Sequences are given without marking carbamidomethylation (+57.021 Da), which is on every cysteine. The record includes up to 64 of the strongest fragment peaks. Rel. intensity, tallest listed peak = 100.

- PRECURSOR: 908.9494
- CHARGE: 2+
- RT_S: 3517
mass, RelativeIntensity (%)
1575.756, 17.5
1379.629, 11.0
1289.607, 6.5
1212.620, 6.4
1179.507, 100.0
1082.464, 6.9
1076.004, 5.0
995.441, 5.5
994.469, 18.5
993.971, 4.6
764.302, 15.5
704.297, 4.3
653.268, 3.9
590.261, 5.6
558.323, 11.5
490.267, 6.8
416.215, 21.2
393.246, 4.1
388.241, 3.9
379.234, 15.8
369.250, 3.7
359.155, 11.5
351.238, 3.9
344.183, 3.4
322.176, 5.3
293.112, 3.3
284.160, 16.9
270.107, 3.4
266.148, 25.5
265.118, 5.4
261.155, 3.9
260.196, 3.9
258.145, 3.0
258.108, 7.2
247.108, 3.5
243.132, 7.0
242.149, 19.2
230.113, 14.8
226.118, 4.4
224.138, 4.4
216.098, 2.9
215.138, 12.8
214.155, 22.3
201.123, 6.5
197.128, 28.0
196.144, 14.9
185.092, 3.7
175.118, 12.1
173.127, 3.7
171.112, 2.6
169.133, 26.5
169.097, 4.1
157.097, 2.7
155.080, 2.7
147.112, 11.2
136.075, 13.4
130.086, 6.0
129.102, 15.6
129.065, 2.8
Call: QLPVSIPSYQCQPGDK - very high, 99%
Modifications: only the fixed ones
Molecular formula: C79H125N21O26S
Monoisotopic mass: 1815.8825 Da
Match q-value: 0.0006
Protein match: Ribosomal protein S4 (rps4, G9FIC9)
Protein positions: 121-136
Organism: Phaeocystis antarctica
Measured neutral mass: 1815.884 Da
Termini: one end was not made by the enzyme
Fragment ions: y(1) at 147.11; y(4) at 416.22; y(6) at 704.30; y(8) at 995.44; y(9) at 1082.46; y(10) at 1179.51; y(10)²⁺ at 590.26; y(12) at 1379.63; y(14) at 1575.76; b(2) at 242.15; y(1)-H2O at 129.10; y(1)-NH3 at 130.09; b(2)-H2O at 224.14; b(3)-NH3 at 322.18; a(2) at 214.16; int. PG at 155.08; int. PS-CO at 157.10; int. PV-CO at 169.13; int. PS at 185.09; int. PV at 197.13; int. SI at 201.12; int. QP at 226.12; int. PVS-H2O at 266.15; int. PGD at 270.11; int. PVS at 284.16; int. PSYQCQ at 764.30; immonium Y at 136.08

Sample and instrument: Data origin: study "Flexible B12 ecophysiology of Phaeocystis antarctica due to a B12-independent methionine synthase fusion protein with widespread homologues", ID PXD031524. Sampled organism(s): Phaeocystis antarctica. Digest: trypsin. These spectra were measured on Q Exactive.